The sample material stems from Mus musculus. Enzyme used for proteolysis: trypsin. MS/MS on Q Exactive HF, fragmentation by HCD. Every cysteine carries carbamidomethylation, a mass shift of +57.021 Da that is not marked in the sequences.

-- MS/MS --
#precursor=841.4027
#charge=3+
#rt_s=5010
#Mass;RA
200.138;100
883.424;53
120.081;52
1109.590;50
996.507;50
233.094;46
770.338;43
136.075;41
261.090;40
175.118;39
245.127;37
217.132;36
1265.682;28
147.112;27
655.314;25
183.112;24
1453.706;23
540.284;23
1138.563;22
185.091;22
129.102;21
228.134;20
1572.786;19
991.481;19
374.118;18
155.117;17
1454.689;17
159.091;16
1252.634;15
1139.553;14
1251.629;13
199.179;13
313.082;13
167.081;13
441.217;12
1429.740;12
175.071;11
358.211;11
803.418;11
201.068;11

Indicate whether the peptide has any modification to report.
No, none.

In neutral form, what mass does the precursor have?
Evaluating 3 × (m/z − 1.00728) gives 2521.186 Da.

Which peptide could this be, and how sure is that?
EMMSNPFLGSYGVIILDDVHER (99%)

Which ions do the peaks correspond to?
- 883.424: y7
- 120.081: Imm-F
- 1109.590: y9
- 996.507: y8
- 233.094: a2
- 770.338: y6
- 136.075: Imm-Y
- 261.090: b2
- 175.118: y1
- 245.127: internal-PF
- 217.132: internal-PF-CO
- 1265.682: y11
- 655.314: y5
- 540.284: y4
- 1572.786: y14
- 374.118: b3-H2O
- 441.217: y3
- 358.211: internal-PFL